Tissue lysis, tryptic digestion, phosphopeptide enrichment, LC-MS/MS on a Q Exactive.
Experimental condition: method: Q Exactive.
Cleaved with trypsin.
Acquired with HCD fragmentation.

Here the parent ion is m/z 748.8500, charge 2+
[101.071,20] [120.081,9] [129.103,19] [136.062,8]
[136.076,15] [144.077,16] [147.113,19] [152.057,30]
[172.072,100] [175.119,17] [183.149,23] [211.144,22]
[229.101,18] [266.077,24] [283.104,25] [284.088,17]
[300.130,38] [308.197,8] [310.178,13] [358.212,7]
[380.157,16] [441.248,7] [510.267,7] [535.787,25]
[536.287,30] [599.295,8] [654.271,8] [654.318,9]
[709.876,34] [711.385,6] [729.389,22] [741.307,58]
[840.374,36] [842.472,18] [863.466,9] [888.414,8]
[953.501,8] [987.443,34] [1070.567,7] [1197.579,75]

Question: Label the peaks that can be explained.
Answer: 147.113 = y(1) +K | 310.178 = y(2) +Y | 654.271 = y(6) | 741.307 = y(7) +S | 840.374 = y(8) +V | 987.443 = y(9) +F | 1197.579 = y(11) +PL | 599.295 = y(11)(2+) | 172.072 = b(1) +(carb)-Q | 300.130 = b(2) +Q | 510.267 = b(4) +PL | 129.103 = y(1)-H2O | 654.318 = y(12)-H2O(2+) | 283.104 = b(2)-NH3 | 380.157 = b(3)-NH3 | 144.077 = a(1) | 183.149 = internal-PL-CO | 211.144 = internal-PL | 358.212 = internal-PLF | 101.071 = imm(Q) | 120.081 = imm(F) | 136.076 = imm(Y)

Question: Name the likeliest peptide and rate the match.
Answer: (carb)-QQPLFVSGGDDYK (90%)

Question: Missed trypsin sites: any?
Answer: There are none.

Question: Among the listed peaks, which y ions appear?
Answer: y1, y2, y6, y7, y8, y9 and y11.